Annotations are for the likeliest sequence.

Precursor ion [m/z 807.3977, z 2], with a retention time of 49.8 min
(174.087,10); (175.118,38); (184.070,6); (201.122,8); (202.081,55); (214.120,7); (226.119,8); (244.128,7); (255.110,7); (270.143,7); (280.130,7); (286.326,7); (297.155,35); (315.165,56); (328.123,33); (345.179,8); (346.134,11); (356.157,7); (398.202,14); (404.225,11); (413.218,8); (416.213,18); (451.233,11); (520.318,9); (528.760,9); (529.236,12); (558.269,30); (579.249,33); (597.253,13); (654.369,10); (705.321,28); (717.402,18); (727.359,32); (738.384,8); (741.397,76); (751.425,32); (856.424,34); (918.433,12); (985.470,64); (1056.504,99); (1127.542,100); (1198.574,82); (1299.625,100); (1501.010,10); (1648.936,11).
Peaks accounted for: 175.118 = y1 +R; 404.225 = y3 +QT; 654.369 = y5 +HI; 741.397 = y6 +S; 856.424 = y7 +D; 985.470 = y8 +E; 1056.504 = y9 +A; 528.760 = y9^2; 1127.542 = y10 +A; 1198.574 = y11 +A; 1299.625 = y12 +T; 202.081 = b2 +NS; 315.165 = b3 +L; 416.213 = b4 +T; 184.070 = b2-H2O; 297.155 = b3-H2O; 398.202 = b4-H2O; 174.087 = a2; 201.122 = SL internal; 214.120 = AAA internal; 226.119 = TAA-H2O internal; 244.128 = TAA internal
Interpretation: NSLTAAAEDSHIQTR (99%)
Mods: none; Chemical formula: C65H108N22O26; Precursor mass error: +0.2 ppm; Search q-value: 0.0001; Observed mass: 1612.781 Da; Order not shown by the fragments: N1-S2, H11-I12, Q13-T14

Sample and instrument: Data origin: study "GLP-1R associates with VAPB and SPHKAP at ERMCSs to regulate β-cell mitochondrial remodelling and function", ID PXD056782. Derived from Rattus norvegicus. Conditions of this sample: material: beta cell line (insulinoma cells); extract: anti-FLAG co-immunoprecipitate, on-bead tryptic digest. The sample was digested using trypsin. How were the spectra acquired? On Q Exactive, using HCD.